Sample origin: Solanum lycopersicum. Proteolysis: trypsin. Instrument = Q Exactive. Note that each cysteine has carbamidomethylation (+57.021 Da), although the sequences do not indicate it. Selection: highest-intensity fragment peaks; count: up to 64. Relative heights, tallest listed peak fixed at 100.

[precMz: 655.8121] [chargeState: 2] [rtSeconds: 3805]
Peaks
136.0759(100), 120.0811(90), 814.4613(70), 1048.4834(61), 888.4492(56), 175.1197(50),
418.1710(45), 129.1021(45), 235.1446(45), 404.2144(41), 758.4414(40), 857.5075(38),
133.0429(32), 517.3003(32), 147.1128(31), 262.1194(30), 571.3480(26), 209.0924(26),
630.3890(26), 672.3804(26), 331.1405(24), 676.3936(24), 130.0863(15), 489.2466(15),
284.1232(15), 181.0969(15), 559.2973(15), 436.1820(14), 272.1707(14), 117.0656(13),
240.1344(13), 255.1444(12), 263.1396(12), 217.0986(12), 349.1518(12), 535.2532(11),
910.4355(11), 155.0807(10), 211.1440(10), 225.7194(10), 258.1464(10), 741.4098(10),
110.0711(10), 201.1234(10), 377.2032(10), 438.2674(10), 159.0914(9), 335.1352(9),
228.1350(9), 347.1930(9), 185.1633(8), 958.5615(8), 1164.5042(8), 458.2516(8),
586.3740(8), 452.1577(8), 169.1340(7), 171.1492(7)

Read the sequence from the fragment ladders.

Charge 2+ and m/z 655.8121 put the neutral mass of the precursor at 1309.610 Da.

y ladder, starting at 19.018 for water plus a proton, read from the C-terminus:
y1 175.1197: +156.1019 = R
y2 272.1707: +97.0510 = P
y3 458.2516: +186.0809 = W
y4 559.2973: +101.0457 = T
y5 672.3804: +113.0831 = L/I
y7 888.4492: +216.0688 = a mass that would fit D + T, or E + S
y8 1048.4834: +160.0342 = C(+57.02)
Final y -> MH+: 262.13 = a mass that would fit V + Y

These steps get as far as [262.13 Da]C[216.0688 Da]LTWPR, leaving the gaps open. L is written for L/I.

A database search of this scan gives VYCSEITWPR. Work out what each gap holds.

Gap 262.13 -> VY (262.132)
Gap 216.0688 -> SE (216.075)
The peptide's calculated mass is 1309.613 Da.

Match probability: 0.99
Fragment annotation:
133.0429	C(cam) immonium
136.0759	Y immonium
159.0914	W immonium
175.1197	y1
235.1446	a2
255.1444	y2-NH3
263.1396	b2
272.1707	y2
458.2516	y3
559.2973	y4
672.3804	y5
888.4492	y7
1048.4834	y8